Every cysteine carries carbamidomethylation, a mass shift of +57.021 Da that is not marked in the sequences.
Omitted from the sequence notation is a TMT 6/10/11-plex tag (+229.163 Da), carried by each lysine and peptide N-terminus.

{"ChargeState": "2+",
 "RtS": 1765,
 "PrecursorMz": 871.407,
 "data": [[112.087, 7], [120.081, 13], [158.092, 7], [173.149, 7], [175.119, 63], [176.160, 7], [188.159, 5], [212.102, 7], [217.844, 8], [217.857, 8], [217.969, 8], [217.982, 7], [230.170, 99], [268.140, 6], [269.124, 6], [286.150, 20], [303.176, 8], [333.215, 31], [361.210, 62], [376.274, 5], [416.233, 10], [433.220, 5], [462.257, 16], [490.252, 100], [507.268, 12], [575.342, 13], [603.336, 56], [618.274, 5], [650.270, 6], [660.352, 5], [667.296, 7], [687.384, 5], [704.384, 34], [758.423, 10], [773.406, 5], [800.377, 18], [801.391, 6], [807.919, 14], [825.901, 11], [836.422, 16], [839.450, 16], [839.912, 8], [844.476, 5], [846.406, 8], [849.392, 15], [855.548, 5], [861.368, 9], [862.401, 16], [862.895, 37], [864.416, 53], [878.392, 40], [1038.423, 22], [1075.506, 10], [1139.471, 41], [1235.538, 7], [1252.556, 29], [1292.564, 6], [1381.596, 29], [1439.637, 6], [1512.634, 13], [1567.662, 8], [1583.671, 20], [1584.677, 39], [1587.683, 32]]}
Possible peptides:
1. MEITCPNCGFQR - 99%
Intensity explained: 74%; Cleavages seen: 10 of 11; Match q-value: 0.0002; Residues whose order the peaks leave open: P6-N7
Matched peaks:
m/z 175.119: y1
m/z 303.176: y2
m/z 507.268: y4
m/z 667.296: y5
m/z 878.392: y7
m/z 1038.423: y8
m/z 1139.471: y9
m/z 1252.556: y10
m/z 1381.596: y11
m/z 361.210: b1
m/z 490.252: b2
m/z 603.336: b3
m/z 704.384: b4
m/z 864.416: b5
m/z 1075.506: b7
m/z 1235.538: b8
m/z 1292.564: b9
m/z 1439.637: b10
m/z 158.092: y1-NH3
m/z 286.150: y2-NH3
m/z 433.220: y3-NH3
m/z 650.270: y5-NH3
m/z 861.368: y7-NH3
m/z 846.406: b5-H2O
m/z 333.215: a1
m/z 462.257: a2
m/z 575.342: a3
m/z 836.422: a5
m/z 862.401: parent-H2O++
m/z 862.895: parent-NH3++
m/z 212.102: int. PN
m/z 112.087: imm. R-NH3
m/z 120.081: imm. F
m/z 230.170: cleaved tag

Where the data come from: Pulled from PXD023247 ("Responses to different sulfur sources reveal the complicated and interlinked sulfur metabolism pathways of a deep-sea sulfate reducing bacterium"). Organism: Oceanidesulfovibrio marinus. The sample: run type: fraction series; strain: CS1; material: cells. The digest was prepared with trypsin. Run on Q Exactive Plus, fragmented with HCD.